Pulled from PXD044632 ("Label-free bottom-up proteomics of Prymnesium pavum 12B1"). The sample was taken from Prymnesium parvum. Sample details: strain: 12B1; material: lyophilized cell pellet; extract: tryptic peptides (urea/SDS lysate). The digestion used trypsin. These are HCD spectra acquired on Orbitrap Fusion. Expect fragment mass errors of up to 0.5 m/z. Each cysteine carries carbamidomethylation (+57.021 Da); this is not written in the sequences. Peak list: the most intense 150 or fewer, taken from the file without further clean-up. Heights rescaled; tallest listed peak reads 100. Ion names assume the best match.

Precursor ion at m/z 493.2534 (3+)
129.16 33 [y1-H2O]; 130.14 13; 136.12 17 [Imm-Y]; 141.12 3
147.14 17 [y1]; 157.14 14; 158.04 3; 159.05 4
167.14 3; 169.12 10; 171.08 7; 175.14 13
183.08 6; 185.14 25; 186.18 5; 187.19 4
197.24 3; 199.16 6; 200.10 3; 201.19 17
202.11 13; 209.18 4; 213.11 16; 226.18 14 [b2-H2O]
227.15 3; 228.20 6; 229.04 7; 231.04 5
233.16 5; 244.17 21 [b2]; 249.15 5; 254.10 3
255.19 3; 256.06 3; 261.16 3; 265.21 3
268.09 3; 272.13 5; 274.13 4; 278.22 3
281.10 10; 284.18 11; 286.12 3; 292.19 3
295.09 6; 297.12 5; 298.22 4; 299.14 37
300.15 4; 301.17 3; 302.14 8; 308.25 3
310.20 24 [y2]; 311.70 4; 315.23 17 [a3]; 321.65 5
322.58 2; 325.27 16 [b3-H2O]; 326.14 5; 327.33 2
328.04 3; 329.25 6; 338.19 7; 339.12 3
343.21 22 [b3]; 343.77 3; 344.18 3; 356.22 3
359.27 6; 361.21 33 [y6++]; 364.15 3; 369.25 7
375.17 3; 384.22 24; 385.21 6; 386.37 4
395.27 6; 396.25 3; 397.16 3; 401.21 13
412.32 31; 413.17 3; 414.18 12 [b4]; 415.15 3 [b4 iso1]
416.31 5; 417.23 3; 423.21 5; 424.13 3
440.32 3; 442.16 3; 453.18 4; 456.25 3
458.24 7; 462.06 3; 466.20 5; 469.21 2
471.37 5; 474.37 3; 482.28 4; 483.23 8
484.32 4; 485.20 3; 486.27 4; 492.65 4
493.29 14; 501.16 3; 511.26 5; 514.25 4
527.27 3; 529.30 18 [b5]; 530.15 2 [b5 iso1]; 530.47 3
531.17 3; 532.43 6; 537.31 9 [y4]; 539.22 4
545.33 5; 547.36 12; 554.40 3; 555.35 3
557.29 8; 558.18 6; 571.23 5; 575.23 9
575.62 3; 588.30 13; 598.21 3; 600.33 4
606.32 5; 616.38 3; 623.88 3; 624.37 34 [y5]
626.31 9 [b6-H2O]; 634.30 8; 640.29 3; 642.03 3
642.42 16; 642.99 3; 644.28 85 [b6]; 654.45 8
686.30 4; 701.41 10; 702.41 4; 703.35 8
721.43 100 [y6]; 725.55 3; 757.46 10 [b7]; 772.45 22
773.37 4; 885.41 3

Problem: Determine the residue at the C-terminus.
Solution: Lysine, i.e. K.

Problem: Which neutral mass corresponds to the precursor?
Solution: First m/z − 1.00728, then × 3: 1476.738 Da.

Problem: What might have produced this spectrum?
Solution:
1. DKVADDLPSNLYK (confidence 99%)

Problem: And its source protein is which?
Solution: Photosynthesis system II assembly factor Ycf48/Hcf136-like domain-containing protein (AB1Y20_020750, A0AB34K0B2), residues 357 to 369.

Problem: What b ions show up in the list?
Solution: b2, b3, b4, b5, b6 and b7.